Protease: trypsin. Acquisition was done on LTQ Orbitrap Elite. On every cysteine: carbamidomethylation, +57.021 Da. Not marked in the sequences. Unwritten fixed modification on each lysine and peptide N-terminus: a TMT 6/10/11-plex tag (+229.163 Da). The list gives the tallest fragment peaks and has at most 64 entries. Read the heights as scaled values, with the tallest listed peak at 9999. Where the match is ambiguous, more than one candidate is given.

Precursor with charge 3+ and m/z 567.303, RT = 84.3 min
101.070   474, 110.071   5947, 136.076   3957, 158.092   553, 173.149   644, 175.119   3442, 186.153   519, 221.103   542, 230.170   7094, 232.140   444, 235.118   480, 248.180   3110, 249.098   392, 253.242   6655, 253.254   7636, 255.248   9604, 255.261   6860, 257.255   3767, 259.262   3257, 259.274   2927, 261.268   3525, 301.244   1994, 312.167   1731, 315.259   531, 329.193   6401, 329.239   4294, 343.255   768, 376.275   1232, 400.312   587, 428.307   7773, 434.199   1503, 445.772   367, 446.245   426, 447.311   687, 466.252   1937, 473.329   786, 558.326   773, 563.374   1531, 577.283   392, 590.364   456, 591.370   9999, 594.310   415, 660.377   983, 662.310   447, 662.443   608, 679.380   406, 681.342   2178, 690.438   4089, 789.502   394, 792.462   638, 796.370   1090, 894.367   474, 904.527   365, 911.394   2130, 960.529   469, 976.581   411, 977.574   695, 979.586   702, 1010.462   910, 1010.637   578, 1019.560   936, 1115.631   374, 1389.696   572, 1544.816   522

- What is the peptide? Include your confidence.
  VVYVVDDSQHPGR (confidence 99%)

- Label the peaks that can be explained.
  {"101.070": "immonium Q", "110.071": "immonium H", "136.076": "immonium Y", "158.092": "y1-NH3", "175.119": "y1", "230.170": "whole tag", "232.140": "y2", "235.118": "int. HP", "301.244": "a1", "312.167": "y3-NH3", "329.193": "y3", "329.239": "b1", "400.312": "a2", "428.307": "b2", "466.252": "y4", "563.374": "a3", "577.283": "y5-NH3", "591.370": "b3", "594.310": "y5", "662.443": "a4", "681.342": "y6", "690.438": "b4", "789.502": "b5", "796.370": "y7", "894.367": "y8-NH3", "904.527": "b6", "911.394": "y8", "1010.462": "y9", "1019.560": "b7"}